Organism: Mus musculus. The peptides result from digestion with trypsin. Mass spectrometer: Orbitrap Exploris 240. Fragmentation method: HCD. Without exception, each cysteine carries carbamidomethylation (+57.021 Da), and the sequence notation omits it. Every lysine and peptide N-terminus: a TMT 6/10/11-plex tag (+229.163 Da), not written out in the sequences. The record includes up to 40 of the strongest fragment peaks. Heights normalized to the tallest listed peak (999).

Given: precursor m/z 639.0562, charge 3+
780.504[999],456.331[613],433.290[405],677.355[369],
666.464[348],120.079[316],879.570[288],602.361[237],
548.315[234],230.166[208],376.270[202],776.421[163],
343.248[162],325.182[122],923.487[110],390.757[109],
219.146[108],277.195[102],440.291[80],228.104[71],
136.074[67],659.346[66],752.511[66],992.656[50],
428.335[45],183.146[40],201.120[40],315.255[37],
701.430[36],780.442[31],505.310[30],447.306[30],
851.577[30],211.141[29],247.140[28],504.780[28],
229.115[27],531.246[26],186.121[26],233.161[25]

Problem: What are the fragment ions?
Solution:
Imm-F	120.08
int(IP-CO)	183.15
int(VE-CO)	201.12
int(IP)	211.14
int(FV-CO)	219.15
int(VE)	229.12
whole tag	230.17
int(FV)	247.14
a_1	315.26
int(PLN)	325.18
b_1	343.25
y_1	376.27
a_2	428.34
y_2	433.29
b_2	456.33
y_3	548.32
y_4-H2O	659.35
b_4	666.46
y_4	677.36
a_5	752.51
y_5	776.42
b_5	780.50
a_6	851.58
b_6	879.57
y_6	923.49
b_7	992.66

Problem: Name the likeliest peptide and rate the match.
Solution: LIPLNVLFVEDGK (very likely, 90%)

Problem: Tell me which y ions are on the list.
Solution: y1, y2, y3, y4, y5 and y6.